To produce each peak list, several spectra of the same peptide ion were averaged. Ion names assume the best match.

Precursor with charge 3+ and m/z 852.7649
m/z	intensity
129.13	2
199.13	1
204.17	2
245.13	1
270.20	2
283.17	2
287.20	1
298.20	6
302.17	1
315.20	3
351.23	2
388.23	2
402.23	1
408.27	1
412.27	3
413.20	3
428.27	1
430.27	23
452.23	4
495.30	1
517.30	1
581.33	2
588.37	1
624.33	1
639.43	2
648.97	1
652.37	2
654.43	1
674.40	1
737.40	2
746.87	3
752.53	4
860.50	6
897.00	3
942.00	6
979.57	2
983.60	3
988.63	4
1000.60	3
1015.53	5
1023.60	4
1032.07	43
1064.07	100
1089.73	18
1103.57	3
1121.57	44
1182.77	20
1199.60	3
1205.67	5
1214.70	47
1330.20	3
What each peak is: [(452.23, "y4"), (752.53, "y14²⁺"), (860.50, "y16²⁺ +SE"), (942.00, "y17²⁺ +Y"), (1015.53, "y18²⁺ +F"), (1064.07, "y19²⁺ +P"), (1121.57, "y20²⁺ +D"), (1214.70, "y21²⁺ +W"), (315.20, "b2 +KW"), (430.27, "b3 +D"), (746.87, "b12²⁺"), (988.63, "b17²⁺"), (1103.57, "b19²⁺ +ET"), (129.13, "y1-H2O"), (298.20, "b2-NH3"), (412.27, "b3-H2O"), (979.57, "b17-H2O²⁺")]
Matches:
1. KWDPFYSEILGRPTTLAETM(ox)GK | very high
Elemental formula: C116H178N28O35S
Calculated mass: 2555.2730 Da
Bond coverage: 11 of 21
Protein match: UDP-glucuronosyltransferase 2B17 (Ugt2b17, P08542)
Position in protein: 232-253
Taxon: Rattus norvegicus

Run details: The material is from Rattus norvegicus. The fragments were produced by CID. Expect fragment mass errors of up to 0.5 m/z.